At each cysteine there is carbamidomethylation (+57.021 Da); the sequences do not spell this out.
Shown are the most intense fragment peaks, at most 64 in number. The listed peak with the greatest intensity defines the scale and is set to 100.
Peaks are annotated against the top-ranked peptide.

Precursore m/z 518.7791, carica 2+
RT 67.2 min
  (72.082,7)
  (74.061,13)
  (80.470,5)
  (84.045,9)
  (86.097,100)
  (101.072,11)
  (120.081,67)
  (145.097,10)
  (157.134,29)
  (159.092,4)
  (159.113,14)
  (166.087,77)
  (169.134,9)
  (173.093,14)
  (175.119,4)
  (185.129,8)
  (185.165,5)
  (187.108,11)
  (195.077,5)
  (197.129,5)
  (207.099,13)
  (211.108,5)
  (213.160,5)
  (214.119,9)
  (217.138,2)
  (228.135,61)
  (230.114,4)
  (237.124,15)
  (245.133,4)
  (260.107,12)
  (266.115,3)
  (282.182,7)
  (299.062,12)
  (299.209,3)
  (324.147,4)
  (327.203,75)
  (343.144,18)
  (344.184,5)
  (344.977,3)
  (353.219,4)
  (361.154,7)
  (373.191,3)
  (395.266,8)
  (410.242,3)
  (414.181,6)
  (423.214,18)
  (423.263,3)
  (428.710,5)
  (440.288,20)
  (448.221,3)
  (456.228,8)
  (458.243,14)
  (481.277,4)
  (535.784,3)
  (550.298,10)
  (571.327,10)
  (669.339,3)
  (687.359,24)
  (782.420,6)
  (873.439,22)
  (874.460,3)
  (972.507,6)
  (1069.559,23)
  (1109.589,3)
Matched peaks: y1 +F (166.087); y2 +A (237.124); b2 +IN (228.135); b3 +V (327.203); b4 +I (440.288); b5 +M (571.327); y4-H2O (448.221); b2-NH3 (211.108); b4-NH3 (423.263); b7-H2O (782.420); a3 (299.209); internal TA-CO (145.097); internal TA (173.093); internal VI-CO (185.165); internal VI (213.160); internal NV (214.119); internal IM-CO (217.138); internal QT (230.114); internal IM (245.133); internal MQ (260.107); internal MQT-H2O (343.144); internal MQT (361.154); internal IMQ (373.191); internal NVIM (458.243); imm V (72.082); imm T (74.061); imm Q-NH3 (84.045); imm L/I (86.097); imm Q (101.072); imm F (120.081)
Candidate: INVIMQTAF (firm)
Chemical formula: C47H77N11O13S | Backbone bonds with an ion: 6 of 8 | Order taken from the database: I1-N2, Q6-T7

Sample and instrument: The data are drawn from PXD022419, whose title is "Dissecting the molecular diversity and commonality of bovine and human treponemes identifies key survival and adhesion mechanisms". Conditions of this sample: organism: Treponema phagedenis; material: cell pellet. Proteolytic enzyme: trypsin. Acquisition instrument: Q Exactive.